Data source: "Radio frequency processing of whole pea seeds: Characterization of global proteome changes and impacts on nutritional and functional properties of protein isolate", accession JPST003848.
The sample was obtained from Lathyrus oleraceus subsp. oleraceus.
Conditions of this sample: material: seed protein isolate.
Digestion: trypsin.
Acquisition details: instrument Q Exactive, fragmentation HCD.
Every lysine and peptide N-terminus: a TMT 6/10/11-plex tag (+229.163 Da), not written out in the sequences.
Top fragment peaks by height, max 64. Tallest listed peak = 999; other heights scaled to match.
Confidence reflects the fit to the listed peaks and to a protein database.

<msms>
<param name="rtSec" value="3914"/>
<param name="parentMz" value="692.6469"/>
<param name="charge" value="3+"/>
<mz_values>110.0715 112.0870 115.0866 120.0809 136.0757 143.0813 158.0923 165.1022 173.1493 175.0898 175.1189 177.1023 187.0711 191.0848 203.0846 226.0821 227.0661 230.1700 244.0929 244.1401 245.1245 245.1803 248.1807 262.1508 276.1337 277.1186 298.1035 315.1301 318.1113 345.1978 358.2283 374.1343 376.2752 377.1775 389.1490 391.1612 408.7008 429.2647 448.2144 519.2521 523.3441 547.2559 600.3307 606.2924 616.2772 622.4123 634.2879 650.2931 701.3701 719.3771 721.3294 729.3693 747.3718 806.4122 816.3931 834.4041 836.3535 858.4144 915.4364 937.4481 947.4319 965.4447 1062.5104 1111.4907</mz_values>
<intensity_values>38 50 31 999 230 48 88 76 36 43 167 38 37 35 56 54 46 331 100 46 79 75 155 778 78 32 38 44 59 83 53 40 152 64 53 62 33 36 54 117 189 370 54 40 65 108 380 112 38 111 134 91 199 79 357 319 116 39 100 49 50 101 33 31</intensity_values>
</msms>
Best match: DSDSLSMFQDAMAADSR [99%]
PTMs: only the fixed ones
Calculated mass: 2074.9139 Da
Precursor mass error: +2.4 ppm
Bonds covered: 14 of 16
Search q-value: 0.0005
Observed mass: 2074.919 Da
Order not fixed by the main ion series: S2-D3, F8-Q9
Fragment assignments:
m/z 175.1189: y1
m/z 262.1508: y2
m/z 377.1775: y3
m/z 448.2144: y4
m/z 519.2521: y5
m/z 650.2931: y6
m/z 721.3294: y7
m/z 836.3535: y8
m/z 1111.4907: y10
m/z 345.1978: b1
m/z 547.2559: b3
m/z 634.2879: b4
m/z 747.3718: b5
m/z 834.4041: b6
m/z 965.4447: b7
m/z 158.0923: y1-NH3
m/z 244.1401: y2-H2O
m/z 245.1245: y2-NH3
m/z 616.2772: b4-H2O
m/z 816.3931: b6-H2O
m/z 947.4319: b7-H2O
m/z 606.2924: a4
m/z 719.3771: a5
m/z 806.4122: a6
m/z 937.4481: a7
m/z 115.0866: int AA-CO
m/z 143.0813: int AA
m/z 175.0898: int AM-CO
m/z 187.0711: int DA
m/z 203.0846: int AM
m/z 244.0929: int QD
m/z 276.1337: int FQ
m/z 315.1301: int QDA
m/z 318.1113: int DAM
m/z 389.1490: int DAMA
m/z 391.1612: int FQD
m/z 112.0870: imm(R-NH3)
m/z 120.0809: imm(F)
m/z 230.1700: cleaved tag